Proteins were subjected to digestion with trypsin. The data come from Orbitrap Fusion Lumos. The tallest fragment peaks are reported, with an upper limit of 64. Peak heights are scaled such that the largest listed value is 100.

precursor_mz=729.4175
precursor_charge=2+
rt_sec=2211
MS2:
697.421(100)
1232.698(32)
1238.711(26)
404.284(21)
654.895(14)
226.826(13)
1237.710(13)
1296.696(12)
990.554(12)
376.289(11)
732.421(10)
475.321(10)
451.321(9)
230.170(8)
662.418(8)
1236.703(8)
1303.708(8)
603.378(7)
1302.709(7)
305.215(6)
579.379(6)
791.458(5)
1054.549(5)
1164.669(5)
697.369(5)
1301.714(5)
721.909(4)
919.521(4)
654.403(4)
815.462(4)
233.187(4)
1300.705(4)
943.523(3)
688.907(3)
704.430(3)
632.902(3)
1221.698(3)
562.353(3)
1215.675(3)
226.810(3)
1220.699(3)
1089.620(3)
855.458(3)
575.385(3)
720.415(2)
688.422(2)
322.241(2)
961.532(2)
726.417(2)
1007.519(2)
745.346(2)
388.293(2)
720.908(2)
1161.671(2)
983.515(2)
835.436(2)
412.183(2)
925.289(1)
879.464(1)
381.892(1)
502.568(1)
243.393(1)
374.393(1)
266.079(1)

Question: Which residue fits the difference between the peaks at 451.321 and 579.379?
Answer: The observed gap, 128.058, agrees with the residue mass of glutamine (Q), 128.059.

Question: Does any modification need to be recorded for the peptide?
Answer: Yes, the peptide carries a TMTpro tag on the N-terminus, oxidation on M5 and a TMTpro tag on K7.

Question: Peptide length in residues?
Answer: 7 residues.

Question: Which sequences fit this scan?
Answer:
* (+304.21)-VAQEM(+15.99)QK(+304.21) [confident]

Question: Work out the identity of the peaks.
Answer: 697.421 [parent-CH4SO++] | 404.284 [b(1)] | 990.554 [y(6)-CH4SO] | 376.289 [a(1)] | 732.421 [b(4)] | 475.321 [b(2)] | 451.321 [y(1)] | 662.418 [y(3)-CH4SO] | 603.378 [b(3)] | 305.215 [intact tag] | 579.379 [y(2)] | 791.458 [y(4)-CH4SO] | 1054.549 [y(6)] | 919.521 [y(5)-CH4SO] | 815.462 [b(5)-CH4SO] | 943.523 [b(6)-CH4SO] | 704.430 [a(4)] | 562.353 [y(2)-NH3] | 855.458 [y(4)] | 575.385 [a(3)] | 720.415 [parent-H2O++] | 726.417 [y(3)] | 1007.519 [b(6)] | 720.908 [parent-NH3++] | 983.515 [y(5)] | 879.464 [b(5)]

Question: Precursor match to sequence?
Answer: Using the theoretical m/z of 729.4175, one obtains an error of 0.0 ppm.